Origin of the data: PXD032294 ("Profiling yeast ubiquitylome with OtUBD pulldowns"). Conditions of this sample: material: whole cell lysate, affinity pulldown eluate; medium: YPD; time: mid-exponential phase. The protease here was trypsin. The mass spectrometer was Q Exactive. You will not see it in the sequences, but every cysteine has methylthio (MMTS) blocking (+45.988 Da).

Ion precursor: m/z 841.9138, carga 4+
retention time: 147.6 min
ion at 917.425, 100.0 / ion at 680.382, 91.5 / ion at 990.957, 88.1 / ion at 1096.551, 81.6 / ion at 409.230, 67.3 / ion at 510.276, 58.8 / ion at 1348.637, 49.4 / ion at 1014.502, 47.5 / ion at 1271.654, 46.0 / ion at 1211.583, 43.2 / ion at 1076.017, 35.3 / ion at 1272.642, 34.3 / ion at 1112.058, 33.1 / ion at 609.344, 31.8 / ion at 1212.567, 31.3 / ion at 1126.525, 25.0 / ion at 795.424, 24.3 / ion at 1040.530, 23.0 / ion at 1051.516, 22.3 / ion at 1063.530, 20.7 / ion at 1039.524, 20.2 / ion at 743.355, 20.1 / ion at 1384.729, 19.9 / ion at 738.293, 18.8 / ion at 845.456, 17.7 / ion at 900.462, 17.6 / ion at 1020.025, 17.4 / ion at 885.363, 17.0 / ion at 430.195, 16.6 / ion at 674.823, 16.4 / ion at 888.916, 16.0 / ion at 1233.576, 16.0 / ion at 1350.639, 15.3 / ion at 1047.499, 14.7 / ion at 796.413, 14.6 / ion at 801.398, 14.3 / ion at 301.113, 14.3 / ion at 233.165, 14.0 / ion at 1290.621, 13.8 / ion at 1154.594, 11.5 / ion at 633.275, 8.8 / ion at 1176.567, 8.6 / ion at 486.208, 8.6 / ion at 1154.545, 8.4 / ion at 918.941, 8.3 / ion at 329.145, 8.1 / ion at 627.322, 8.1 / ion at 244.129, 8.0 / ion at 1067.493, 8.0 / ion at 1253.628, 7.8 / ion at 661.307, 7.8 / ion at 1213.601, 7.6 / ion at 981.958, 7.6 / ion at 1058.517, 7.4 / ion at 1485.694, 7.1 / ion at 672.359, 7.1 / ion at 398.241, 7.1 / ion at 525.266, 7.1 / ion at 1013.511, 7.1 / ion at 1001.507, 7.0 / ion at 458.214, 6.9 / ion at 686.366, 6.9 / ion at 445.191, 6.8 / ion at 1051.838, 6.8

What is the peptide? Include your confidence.
NVDTIDKLDVTGLFGGSFHHDGPFDAVTPHR
Confidence: almost certain

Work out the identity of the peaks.
244.13: internal DK, 329.15: b3, 409.23: y3, 430.20: b4, 445.19: internal DTID, 510.28: y4, 525.27: b5-18, 609.34: y5, 627.32: b12-18^2, 674.82: y12^2, 680.38: y6, 743.36: y13^2, 888.92: y16^2, 917.43: y17^2, 981.96: y18-18^2, 990.96: y18^2, 1014.50: b9, 1039.52: y9, 1040.53: y9+i, 1047.50: y19^2, 1067.49: y20-17^2, 1076.02: y20^2, 1096.55: y10, 1126.53: y21^2, 1154.55: b22-18^2, 1211.58: y11, 1233.58: y23^2, 1253.63: b12-18, 1271.65: b12, 1348.64: y12, 1384.73: b13, 1485.69: y13

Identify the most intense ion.
m/z: 917.425 | Ion: y17^2 | Description: the last 17 residues (GGSFHHDGPFDAVTPHR), charge 2+

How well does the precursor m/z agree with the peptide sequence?
With a calculated m/z of 841.9141, the error comes to -0.3 ppm.

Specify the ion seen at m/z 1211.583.
Assignment for m/z 1211.583: y11, i.e. the last 11 residues (DGPFDAVTPHR), charge 1+.

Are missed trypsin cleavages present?
Yes, 1; the enzyme did not cut after K7.